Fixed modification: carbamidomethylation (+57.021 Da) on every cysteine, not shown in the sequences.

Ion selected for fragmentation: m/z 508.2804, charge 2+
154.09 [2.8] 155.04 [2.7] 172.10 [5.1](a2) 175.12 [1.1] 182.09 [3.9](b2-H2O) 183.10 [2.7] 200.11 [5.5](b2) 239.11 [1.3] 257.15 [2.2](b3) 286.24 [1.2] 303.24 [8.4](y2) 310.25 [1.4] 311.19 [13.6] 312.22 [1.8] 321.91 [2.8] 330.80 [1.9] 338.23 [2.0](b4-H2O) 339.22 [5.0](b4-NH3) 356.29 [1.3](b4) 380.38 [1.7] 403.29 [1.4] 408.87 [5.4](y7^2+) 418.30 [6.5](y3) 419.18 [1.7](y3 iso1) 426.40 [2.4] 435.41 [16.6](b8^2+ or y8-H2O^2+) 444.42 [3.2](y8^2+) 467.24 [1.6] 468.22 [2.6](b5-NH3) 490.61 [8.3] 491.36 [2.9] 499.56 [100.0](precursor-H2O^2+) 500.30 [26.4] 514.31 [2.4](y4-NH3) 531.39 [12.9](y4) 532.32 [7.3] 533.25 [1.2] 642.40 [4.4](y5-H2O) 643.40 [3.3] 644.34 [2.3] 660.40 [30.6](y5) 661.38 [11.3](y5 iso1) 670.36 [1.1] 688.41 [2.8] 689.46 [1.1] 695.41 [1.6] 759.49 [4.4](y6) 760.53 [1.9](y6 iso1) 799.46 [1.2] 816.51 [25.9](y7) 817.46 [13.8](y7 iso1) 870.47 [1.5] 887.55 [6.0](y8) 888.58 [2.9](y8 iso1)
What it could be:
  QAGVEIDRK, 99%
Modifications: none
Chemical formula: C42H74N14O15
Mass error: +0.4 ppm
Share of listed intensity explained: 74%
Cleavages seen: 7 of 8
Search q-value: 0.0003
Residues the ladder does not order: R8-K9

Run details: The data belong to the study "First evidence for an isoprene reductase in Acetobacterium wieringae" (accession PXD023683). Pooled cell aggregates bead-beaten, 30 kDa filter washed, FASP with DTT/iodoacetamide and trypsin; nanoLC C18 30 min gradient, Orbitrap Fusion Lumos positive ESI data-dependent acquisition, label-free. Sample details: organism: enrichment culture (Acetobacterium wieringae and Comamonas sp.); material: cells; medium: H2/bicarbonate minimal medium; treatment: isoprene; time: 10 days. The enzyme used for digestion was trypsin. Acquired on Orbitrap Fusion Lumos with HCD. Fragment m/z values are accurate only to about 0.5.